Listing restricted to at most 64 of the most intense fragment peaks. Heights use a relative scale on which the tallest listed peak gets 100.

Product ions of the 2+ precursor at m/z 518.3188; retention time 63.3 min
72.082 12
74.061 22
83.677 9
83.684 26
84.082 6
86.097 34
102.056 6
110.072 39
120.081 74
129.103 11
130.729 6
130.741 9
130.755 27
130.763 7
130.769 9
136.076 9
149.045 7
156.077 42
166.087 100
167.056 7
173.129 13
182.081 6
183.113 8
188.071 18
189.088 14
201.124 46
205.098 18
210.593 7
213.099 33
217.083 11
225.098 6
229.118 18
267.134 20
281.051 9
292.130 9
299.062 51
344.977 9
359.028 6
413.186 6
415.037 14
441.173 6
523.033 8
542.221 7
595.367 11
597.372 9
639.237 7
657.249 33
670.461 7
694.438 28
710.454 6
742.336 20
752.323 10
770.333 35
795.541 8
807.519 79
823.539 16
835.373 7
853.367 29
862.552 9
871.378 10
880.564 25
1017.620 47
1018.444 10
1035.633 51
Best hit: EVIVRIIGH (99%)
Modified residues: none
Calculated mass: 1034.6237 Da
Share of listed intensity explained: 37%
Cleavages seen: 7 of 8
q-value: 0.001
Stretches of unproven order: E1-V2
Peak assignments: y(1) = 156.077, y(2) = 213.099, y(5) = 595.367, y(6) = 694.438, y(7) = 807.519, b(2) = 229.118, b(5) = 597.372, b(6) = 710.454, b(7) = 823.539, b(8) = 880.564, b(8)-H2O = 862.552, a(1) = 102.056, a(2) = 201.124, a(7) = 795.541, p = 1035.633, immonium V = 72.082, immonium L/I = 86.097, immonium H = 110.072
Probable co-eluting peptide: SESHTDLTF (2+, m/z 518.73): y(1) = 166.087, b(2) = 217.083, y(2) = 267.134, b(4) = 441.173, b(5) = 542.221, b(6) = 657.249, b(7) = 770.333, b(8) = 871.378

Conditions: The sample material stems from Homo sapiens. The sample: material: xenograft tumor from NSG mouse; clinical group: acute myeloid leukemia; extract: MHC class I peptides. These are peptides measured without any protease digest. Instrument: Q Exactive HF.